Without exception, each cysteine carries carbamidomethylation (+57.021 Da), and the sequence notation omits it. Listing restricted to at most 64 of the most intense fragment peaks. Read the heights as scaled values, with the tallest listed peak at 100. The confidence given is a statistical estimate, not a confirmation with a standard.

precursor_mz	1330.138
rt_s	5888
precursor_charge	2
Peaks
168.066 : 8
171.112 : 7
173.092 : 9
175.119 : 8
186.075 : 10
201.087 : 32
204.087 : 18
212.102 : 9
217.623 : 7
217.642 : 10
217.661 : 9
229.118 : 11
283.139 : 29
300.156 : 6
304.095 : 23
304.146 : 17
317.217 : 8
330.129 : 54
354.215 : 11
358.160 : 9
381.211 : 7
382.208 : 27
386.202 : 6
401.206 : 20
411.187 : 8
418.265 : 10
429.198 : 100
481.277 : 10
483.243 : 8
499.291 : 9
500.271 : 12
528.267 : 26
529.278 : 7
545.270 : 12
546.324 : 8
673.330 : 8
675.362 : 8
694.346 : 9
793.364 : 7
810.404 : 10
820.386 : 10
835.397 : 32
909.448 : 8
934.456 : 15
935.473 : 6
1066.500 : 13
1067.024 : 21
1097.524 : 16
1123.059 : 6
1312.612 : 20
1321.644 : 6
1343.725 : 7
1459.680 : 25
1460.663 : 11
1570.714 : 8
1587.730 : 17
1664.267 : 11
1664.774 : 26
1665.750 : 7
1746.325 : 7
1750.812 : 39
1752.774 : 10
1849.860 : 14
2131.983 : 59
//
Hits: {"AEEVVPNAVYQFSQYVCEQTGLK": "firm, 99%"}
Mods: only the fixed ones; Chemical formula: C118H179N29O39S; Monoisotopic mass: 2658.2636 Da; Explained intensity: 67%; Backbone bonds with an ion: 16 of 22; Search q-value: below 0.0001; From protein: MICOS complex subunit MIC13 (MICOS13, A0AAA9TCD6); Residues: 140-162; Organism: Bos taurus; Precursor neutral mass: 2658.261 Da; Order taken from the database: A1-E2, P6-A8, S13-Q14, G21-K23
Peak annotations:
* 171.112 = int(AV)
* 173.092 = a2
* 201.087 = b2
* 212.102 = int(PN)
* 229.118 = int(EV)
* 283.139 = int(PNA)
* 317.217 = y3
* 330.129 = b3
* 358.160 = int(EEV)
* 382.208 = int(VPNA)
* 411.187 = b4-18
* 418.265 = y4
* 429.198 = b4
* 500.271 = a5
* 528.267 = b5
* 545.270 = int(PNAVY)
* 546.324 = y5
* 673.330 = int(PNAVYQ)
* 675.362 = y6
* 793.364 = b8-17
* 810.404 = b8
* 835.397 = y7
* 934.456 = y8
* 1066.500 = y18(2+)
* 1097.524 = y9
* 1312.612 = y11
* 1321.644 = p-17(2+)
* 1459.680 = y12
* 1570.714 = y13-17
* 1587.730 = y13
* 1750.812 = y14
* 1849.860 = y15
* 2131.983 = y18

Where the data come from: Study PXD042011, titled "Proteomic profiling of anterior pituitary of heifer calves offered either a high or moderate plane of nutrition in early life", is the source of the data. Sample species: Bos taurus. Experimental condition: material: anterior pituitary; time: 21 weeks of age. Peptides were produced with trypsin as the protease. Fragmentation: HCD; instrument: Q Exactive HF.